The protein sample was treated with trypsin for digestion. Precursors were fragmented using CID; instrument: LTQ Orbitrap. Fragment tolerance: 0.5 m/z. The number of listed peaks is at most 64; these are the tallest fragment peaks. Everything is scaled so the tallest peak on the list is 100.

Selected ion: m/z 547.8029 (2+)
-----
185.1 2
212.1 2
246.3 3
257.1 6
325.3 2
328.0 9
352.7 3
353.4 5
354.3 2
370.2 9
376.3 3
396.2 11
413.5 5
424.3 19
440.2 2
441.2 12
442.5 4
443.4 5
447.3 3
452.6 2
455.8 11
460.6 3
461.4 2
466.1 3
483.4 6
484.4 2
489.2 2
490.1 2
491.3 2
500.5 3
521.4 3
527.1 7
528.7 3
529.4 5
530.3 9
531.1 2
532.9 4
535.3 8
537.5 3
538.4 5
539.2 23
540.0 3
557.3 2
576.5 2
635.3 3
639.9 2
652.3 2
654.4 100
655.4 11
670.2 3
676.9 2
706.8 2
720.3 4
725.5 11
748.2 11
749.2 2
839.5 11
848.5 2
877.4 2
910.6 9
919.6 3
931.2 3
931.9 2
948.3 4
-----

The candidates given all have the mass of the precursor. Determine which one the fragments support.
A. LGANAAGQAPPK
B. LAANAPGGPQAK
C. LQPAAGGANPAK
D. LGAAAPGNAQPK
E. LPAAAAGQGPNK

B = LAANAPGGPQAK. Matching b and y ions: 4 for A, 18 for B, 6 for C, 6 for D and 5 for E.

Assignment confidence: high, 99%
Ions assigned:
y7++ 328.0
b4-NH3 353.4
b4 370.2
b5-NH3 424.3
b5 441.2
y4 443.4
y10++ 455.8
b6-NH3 521.4
b6 538.4
prec-H2O++ 539.2
b8-NH3 635.3
y7 654.4
y7 isotope 655.4
y8 725.5
y9 839.5
y10 910.6